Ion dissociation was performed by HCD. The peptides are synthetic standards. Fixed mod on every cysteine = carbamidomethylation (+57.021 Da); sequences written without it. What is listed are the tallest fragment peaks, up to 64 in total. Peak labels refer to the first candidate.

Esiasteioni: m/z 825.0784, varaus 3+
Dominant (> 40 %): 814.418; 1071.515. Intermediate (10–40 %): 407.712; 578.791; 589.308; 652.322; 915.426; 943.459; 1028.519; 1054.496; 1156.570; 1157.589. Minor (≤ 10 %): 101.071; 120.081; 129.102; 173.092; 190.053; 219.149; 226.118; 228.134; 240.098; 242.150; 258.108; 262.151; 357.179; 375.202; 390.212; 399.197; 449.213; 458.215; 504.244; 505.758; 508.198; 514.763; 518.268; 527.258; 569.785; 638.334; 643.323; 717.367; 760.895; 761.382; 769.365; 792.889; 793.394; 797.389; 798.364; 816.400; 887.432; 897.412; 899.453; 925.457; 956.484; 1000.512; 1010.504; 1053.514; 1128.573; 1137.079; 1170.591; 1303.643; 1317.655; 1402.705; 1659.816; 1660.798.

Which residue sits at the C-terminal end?
The residue is arginine (R).

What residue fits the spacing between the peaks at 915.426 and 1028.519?
The step is 113.093; leucine or isoleucine (L/I) has residue mass 113.084 and matches it.

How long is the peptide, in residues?
It contains 23 residues.

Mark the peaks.
imm. Q	101.071
imm. F	120.081
a2	173.092
internal PQ	226.118
internal VQ	228.134
internal QE-H2O	240.098
internal LQ	242.150
internal QE	258.108
y2	262.151
internal VQE	357.179
internal QFV	375.202
y3	390.212
y7-NH3++	399.197
y7++	407.712
b10-H2O++	449.213
b10++	458.215
internal FVQE	504.244
b11-H2O++	505.758
b11++	514.763
y4	518.268
y9-H2O++	527.258
b12-H2O++	569.785
b12++	578.791
y5	589.308
b13-H2O++	643.323
b13++	652.322
y6	717.367
y7-NH3	797.389
b9-H2O	798.364
y7	814.418
a10	887.432
b10-H2O	897.412
b10	915.426
y8-H2O	925.457
y8	943.459
a11	1000.512
b11-H2O	1010.504
b11	1028.519
y9-H2O	1053.514
y9-NH3	1054.496
y9	1071.515
y21-NH3++	1128.573
y21++	1137.079
b12	1156.570
y10	1170.591
b13	1303.643
y11	1317.655
b14	1402.705
b16	1659.816

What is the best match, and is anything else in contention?
1) EASGSGRGNVLQFVQEPQAQQSR: 95%

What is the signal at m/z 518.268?
It is y4 at m/z 518.268: the last 4 residues (QQSR), charge 1+.

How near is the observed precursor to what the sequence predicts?
Against the calculated m/z of 825.0775, the error is +1.1 ppm.